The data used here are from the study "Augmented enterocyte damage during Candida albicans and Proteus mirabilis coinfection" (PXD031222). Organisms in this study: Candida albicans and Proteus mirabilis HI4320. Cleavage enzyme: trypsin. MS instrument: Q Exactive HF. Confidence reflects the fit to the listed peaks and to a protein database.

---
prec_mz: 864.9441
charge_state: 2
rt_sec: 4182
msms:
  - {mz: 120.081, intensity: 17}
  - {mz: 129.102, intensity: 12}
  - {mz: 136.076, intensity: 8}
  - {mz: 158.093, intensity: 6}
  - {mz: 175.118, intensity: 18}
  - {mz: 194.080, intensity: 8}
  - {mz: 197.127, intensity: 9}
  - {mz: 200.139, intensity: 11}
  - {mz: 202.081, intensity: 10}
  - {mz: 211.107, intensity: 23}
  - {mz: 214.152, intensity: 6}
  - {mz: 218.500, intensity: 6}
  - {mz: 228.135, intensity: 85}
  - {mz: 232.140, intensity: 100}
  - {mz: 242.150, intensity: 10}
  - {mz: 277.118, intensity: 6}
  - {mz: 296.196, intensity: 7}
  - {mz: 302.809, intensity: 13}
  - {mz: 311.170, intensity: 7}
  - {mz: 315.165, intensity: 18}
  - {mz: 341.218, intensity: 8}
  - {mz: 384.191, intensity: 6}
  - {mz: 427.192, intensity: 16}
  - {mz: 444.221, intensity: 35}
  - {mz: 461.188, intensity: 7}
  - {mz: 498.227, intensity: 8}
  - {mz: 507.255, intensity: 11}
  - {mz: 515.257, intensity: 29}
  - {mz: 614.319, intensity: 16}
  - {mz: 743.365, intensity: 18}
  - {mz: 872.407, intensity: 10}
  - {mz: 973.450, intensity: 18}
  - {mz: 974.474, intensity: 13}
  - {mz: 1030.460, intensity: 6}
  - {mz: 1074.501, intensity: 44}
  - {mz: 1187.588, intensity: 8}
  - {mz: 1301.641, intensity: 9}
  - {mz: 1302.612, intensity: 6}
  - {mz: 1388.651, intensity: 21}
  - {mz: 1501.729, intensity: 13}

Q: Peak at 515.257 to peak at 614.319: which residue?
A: The spacing comes out at 99.062. That corresponds to valine (V), residue mass 99.068.

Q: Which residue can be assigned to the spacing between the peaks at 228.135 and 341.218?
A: Difference 113.083, in line with leucine or isoleucine (L/I) (residue mass 113.084).

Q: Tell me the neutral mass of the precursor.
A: It comes to 1727.874 Da, via (m/z − 1.00728) × 2.

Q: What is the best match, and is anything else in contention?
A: VQLSNITTEEVAPDGR (confident)

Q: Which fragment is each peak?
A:
* 232.140 = y2
* 228.135 = b2
* 1074.501 = y10
* 444.221 = y4
* 515.257 = y5
* 211.107 = b2-NH3
* 1388.651 = y13
* 743.365 = y7
* 973.450 = y9
* 175.118 = y1
* 315.165 = int(LSN)
* 427.192 = y4-NH3
* 614.319 = y6
* 1501.729 = y14
* 200.139 = a2
* 872.407 = y8
* 202.081 = int(SN)
* 242.150 = int(QL)
* 1301.641 = y12
* 341.218 = b3
* 1187.588 = y11
* 498.227 = y5-NH3
* 461.188 = int(TTEE)
* 158.093 = y1-NH3

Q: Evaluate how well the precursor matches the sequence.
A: theoretical_mz=864.9418; error=+2.7 ppm.

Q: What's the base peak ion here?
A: Assignment for m/z 232.140: y2, i.e. the last 2 residues (GR), charge 1+.